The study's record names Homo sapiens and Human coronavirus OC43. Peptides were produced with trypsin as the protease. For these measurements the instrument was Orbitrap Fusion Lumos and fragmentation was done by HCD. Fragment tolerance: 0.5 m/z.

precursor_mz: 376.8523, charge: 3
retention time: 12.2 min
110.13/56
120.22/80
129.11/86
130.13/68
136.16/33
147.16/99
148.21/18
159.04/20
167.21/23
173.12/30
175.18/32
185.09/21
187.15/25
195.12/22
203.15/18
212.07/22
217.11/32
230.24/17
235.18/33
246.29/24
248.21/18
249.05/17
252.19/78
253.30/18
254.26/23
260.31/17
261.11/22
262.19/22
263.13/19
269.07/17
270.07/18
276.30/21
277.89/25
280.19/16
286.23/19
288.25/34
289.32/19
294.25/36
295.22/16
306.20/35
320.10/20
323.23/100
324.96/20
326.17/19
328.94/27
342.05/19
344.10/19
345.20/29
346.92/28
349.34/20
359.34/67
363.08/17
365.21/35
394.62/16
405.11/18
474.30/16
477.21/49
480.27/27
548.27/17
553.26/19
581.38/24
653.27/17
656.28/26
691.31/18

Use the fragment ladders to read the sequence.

The precursor ion (m/z 376.8523, charge 3+) has a neutral mass of 1127.535 Da.

y series, C-terminal residue first, counted from water plus a proton (19.018):
y1 147.16: +128.14 = K/Q
y2 294.25: +147.09 = F
y3 365.21: +70.96 = A
y4 480.27: +115.06 = D
y5 581.38: +101.11 = T
Step from the last y ion to MH+: 547.16 = an unassigned stretch

b series read N-terminus first; origin at a proton (1.007):
b2 252.19: +251.18 = perhaps H + N (order unknown)
b3 323.23: +71.04 = A
b5 477.21: +153.98 = perhaps G + P (order unknown)
b6 548.27: +71.06 = A

From these steps alone: <251.18>A<153.98>ATDAF(K/Q).

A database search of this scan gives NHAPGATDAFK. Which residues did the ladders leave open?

251.18: NH, 251.102 by calculation
153.98: PG, 154.074 by calculation
Its calculated mass is 1127.536 Da, and the precursor gives 1127.535.

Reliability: 99%
Marked peaks: b3 323.23 | y1 147.16 | y1-18 129.11 | imm F 120.22 | b2 252.19 | imm H 110.13 | b5 477.21 | y2 294.25 | y3 365.21 | b3-17 306.20 | b2-17 235.18 | y4 480.27 | y5 581.38 | b6 548.27